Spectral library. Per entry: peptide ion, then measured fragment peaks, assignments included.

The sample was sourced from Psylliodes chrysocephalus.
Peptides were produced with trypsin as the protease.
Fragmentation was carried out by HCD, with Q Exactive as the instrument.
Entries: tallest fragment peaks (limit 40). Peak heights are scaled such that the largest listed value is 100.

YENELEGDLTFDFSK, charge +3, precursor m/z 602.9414
129.102	25	y1-H2O
130.086	15	y1-NH3
136.076	64	imm Y
143.118	34	?
147.113	30	y1
159.092	14	?
175.119	13	?
187.144	13	int. LT-CO
201.124	90	?
215.139	18	int. LT
221.128	18	?
226.155	30	?
229.118	44	?
234.145	28	y2
244.093	35	int. EN
265.119	27	a2
274.157	12	?
293.113	27	b2
333.191	12	?
357.175	24	int. NEL
364.152	24	int. TFD
381.213	42	y3
407.155	17	b3
496.241	42	y4
536.198	49	b4
544.181	14	?
548.323	27	?
618.324	18	?
643.309	88	y5
649.280	18	b5
657.266	22	?
662.366	26	?
731.408	13	?
744.354	100	y6
775.452	19	?
857.447	17	y7
862.480	51	?
950.373	22	b8
975.562	27	?
1029.483	21	y9
Estimated confidence: 99%

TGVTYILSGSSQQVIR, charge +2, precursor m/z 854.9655
129.103	20	?
136.076	12	imm Y
147.113	11	?
173.129	13	int. VT-CO
175.119	19	y1
199.180	50	int. IL-CO
201.123	19	int. VT
217.082	20	?
227.176	25	int. IL
258.145	14	b3
265.118	16	int. TY
296.197	19	int. ILS-H2O
314.207	19	int. ILS
341.182	16	b4-H2O
359.193	15	b4
378.204	12	int. TYI
388.145	19	?
495.219	16	?
501.230	12	?
504.245	28	b5-H2O
522.256	22	b5
610.251	19	?
617.327	13	b6-H2O
635.340	16	b6
640.292	17	?
709.312	14	?
730.422	15	y6
817.451	14	y7
874.474	54	y8
937.448	11	?
961.507	95	y9
966.489	30	?
1074.591	100	y10
1079.574	21	?
1187.675	46	y11
1194.547	13	?
1208.617	33	?
1281.582	27	?
1350.742	22	y12
1481.705	22	?
Estimated confidence: 99%